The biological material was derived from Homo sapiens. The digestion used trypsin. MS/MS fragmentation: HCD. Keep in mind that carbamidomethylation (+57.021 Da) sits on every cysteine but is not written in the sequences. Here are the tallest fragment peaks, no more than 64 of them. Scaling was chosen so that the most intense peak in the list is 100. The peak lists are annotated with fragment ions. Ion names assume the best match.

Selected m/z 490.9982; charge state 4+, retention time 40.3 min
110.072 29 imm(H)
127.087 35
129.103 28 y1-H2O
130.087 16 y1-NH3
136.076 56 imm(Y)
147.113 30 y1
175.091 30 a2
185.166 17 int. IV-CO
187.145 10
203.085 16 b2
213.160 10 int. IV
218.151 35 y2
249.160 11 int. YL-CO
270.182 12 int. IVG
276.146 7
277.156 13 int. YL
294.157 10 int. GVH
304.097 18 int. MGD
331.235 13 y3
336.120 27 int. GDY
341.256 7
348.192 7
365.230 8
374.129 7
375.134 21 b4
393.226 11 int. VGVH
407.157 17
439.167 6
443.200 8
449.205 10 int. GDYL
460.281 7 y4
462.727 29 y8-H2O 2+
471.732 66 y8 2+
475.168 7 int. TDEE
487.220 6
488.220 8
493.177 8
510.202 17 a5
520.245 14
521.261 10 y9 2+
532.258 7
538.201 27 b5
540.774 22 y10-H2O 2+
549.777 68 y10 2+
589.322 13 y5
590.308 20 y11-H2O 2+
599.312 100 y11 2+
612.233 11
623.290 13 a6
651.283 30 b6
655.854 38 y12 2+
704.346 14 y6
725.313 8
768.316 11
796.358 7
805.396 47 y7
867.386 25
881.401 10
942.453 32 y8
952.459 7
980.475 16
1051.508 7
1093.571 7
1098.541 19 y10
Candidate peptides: {"AMGDYLIVGVHTDEEIAK": "99%"}
Chemical formula: C86H137N21O29S
Calculated mass: 1959.9612 Da